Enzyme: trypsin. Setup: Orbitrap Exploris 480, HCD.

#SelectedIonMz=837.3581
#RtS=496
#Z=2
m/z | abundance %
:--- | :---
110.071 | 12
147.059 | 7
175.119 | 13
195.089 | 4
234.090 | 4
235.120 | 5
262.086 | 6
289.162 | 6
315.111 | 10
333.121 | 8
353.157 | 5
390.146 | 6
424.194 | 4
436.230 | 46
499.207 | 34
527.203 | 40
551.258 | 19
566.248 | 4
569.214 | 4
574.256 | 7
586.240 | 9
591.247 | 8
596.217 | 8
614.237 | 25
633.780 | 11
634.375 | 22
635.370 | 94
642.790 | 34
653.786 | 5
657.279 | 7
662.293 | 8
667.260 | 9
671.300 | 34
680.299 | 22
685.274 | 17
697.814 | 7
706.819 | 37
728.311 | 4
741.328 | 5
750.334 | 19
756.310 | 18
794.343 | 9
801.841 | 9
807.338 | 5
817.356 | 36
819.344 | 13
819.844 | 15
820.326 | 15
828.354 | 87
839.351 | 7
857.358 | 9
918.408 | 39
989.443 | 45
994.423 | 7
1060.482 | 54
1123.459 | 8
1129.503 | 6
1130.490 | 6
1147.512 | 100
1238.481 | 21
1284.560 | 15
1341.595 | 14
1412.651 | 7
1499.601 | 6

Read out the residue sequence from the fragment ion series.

Neutral precursor mass: 1672.702 Da, from m/z 837.3581 at charge 2+.

y ladder, starting at 19.018 for water plus a proton, read from the C-terminus:
y1 175.119: +156.101 = R
y2 289.162: +114.043 = N
y3 436.230: +147.068 = F
y4 551.258: +115.028 = D
y5 680.299: +129.041 = E
y6 817.356: +137.057 = H
y7 918.408: +101.052 = T
y8 989.443: +71.035 = A
y9 1060.482: +71.039 = A
y10 1147.512: +87.030 = S
y11 1284.560: +137.048 = H
y12 1341.595: +57.035 = G
Going from the last y ion to the whole peptide (MH+): 332.11 = a gap (residues unknown)

Reading the b ions from the N-terminus, with a proton (1.007) as the start:
b2 262.086: +261.079 = a gap that could be M(+15.99) + N
b3 333.121: +71.035 = A
b4 390.146: +57.025 = G
b5 527.203: +137.057 = H
b6 614.237: +87.034 = S
b7 685.274: +71.037 = A
b8 756.310: +71.036 = A
b9 857.358: +101.048 = T
b10 994.423: +137.065 = H
b11 1123.459: +129.036 = E
b12 1238.481: +115.022 = D
b14 1499.601: +261.120 = a gap that could be F + N
From: last b ion; to: whole peptide (MH+ - H2O); difference: 156.10 = R

What the steps support is <261.079>AGHSAATHEDFNR; they leave the rest open.

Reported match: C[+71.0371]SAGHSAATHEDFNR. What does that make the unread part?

261.079 = C[+71.0371]S (calculated 261.078)
Total: 1672.701 Da calculated, 1672.702 Da from the precursor.

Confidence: strong, 90%
Assignments:
110.071 imm(H)
147.059 a(1)
175.119 y(1)
195.089 internal-GH
234.090 a(2)
262.086 b(2)
289.162 y(2)
315.111 b(3)-H2O
333.121 b(3)
353.157 internal-SAGH
390.146 b(4)
436.230 y(3)
499.207 a(5)
527.203 b(5)
551.258 y(4)
574.256 y(10)^2
586.240 a(6)
614.237 b(6)
633.780 y(11)-H2O^2
642.790 y(11)^2
657.279 a(7)
662.293 y(5)-H2O
667.260 b(7)-H2O
671.300 y(12)^2
680.299 y(5)
685.274 b(7)
697.814 y(13)-H2O^2
706.819 y(13)^2
728.311 a(8)
741.328 y(14)-H2O^2
750.334 y(14)^2
756.310 b(8)
817.356 y(6)
828.354 precursor-H2O^2
839.351 b(9)-H2O
857.358 b(9)
918.408 y(7)
989.443 y(8)
994.423 b(10)
1060.482 y(9)
1123.459 b(11)
1129.503 y(10)-H2O
1130.490 y(10)-NH3
1147.512 y(10)
1238.481 b(12)
1284.560 y(11)
1341.595 y(12)
1499.601 b(14)